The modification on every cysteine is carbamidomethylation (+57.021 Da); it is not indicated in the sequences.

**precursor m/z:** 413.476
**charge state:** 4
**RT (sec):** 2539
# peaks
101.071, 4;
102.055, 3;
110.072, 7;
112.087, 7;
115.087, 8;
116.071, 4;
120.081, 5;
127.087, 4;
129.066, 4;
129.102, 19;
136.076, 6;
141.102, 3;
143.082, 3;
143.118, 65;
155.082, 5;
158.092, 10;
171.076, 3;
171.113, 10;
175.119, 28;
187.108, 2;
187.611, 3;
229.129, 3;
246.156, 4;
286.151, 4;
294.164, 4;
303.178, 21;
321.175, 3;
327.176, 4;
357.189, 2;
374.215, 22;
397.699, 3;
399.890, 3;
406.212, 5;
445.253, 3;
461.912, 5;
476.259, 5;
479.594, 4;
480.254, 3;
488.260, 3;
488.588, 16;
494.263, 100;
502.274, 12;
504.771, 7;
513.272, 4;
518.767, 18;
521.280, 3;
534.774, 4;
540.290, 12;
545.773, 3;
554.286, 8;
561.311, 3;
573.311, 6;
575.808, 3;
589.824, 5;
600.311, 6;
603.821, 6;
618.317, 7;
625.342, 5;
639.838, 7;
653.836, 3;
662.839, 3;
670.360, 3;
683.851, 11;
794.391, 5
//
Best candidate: GLPGERGRTGPAGAAGAR - 99%
Modified residues: none
Fragment assignments:
y1: 175.119
y2: 246.156
y3: 303.178
y4: 374.215
y4++: 187.611
y5: 445.253
y6: 502.274
y7: 573.311
y8: 670.360
y12++: 521.280
y13+++: 399.890
y15+++: 461.912
y16+++: 494.263
b2: 171.113
b13++: 603.821
y1-NH3: 158.092
y2-NH3: 229.129
y3-NH3: 286.151
y4-NH3: 357.189
y8-NH3++: 327.176
y15-NH3++: 683.851
a2: 143.118
internal AG-CO: 101.071
internal AA-CO: 115.087
internal PG-CO: 127.087
internal AG: 129.066
internal AA: 143.082
internal PG: 155.082
imm(E): 102.055
imm(R-NH3): 112.087

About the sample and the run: The analysed material came from Homo sapiens. Conditions of this sample: method: Q Exactive, nanoUPLC C18, data-dependent MS/MS; material: archaeological dental calculus; extract: FASP tryptic peptides. The protein sample was treated with trypsin for digestion. Note that fragmentation was by HCD.